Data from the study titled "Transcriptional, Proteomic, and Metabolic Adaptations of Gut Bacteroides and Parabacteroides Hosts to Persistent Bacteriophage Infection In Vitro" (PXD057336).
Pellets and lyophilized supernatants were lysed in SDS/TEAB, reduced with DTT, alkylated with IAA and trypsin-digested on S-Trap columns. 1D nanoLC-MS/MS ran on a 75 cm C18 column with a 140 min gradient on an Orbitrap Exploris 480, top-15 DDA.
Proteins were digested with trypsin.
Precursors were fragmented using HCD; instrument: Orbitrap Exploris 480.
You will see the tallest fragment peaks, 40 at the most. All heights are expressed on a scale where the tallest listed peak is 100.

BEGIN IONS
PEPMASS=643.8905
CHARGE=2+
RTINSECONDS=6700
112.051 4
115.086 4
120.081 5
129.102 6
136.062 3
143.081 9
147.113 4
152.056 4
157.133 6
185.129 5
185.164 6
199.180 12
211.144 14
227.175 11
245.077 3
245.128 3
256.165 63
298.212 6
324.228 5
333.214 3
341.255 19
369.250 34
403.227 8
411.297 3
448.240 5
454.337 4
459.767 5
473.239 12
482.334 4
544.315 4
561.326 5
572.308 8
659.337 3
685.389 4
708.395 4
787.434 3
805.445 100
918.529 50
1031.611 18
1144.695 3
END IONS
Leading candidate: AALILPFLDVSK
Estimated probability: 99%
Chemical formula: C62H103N13O16; Theoretical neutral mass: 1285.7646 Da; Mass error: +1.5 ppm; Explained intensity: 94%; Precursor neutral mass: 1285.766 Da; Order not shown by the fragments: V10-S11
Ion assignments: 805.45 [y7], 256.17 [b3], 918.53 [y8], 369.25 [b4], 341.26 [a4], 1031.61 [y9], 211.14 [int(LP)], 199.18 [int(LI-CO)], 473.24 [int(PFLD)], 227.18 [int(LI)], 143.08 [b2], 403.23 [y7²⁺], 572.31 [int(PFLDV)], 298.21 [int(ALI)], 157.13 [int(AL-CO)], 129.10 [y1-H2O], 448.24 [y4], 561.33 [y5], 459.77 [y8²⁺], 324.23 [int(ILP)], 120.08 [immonium F], 185.13 [int(AL)], 115.09 [a2], 482.33 [b5], 708.40 [y6], 454.34 [a5], 147.11 [y1], 245.13 [int(PF)], 333.21 [y3], 787.43 [y7-H2O], 1144.70 [y10], 659.34 [int(PFLDVS)], 411.30 [int(ALIL)]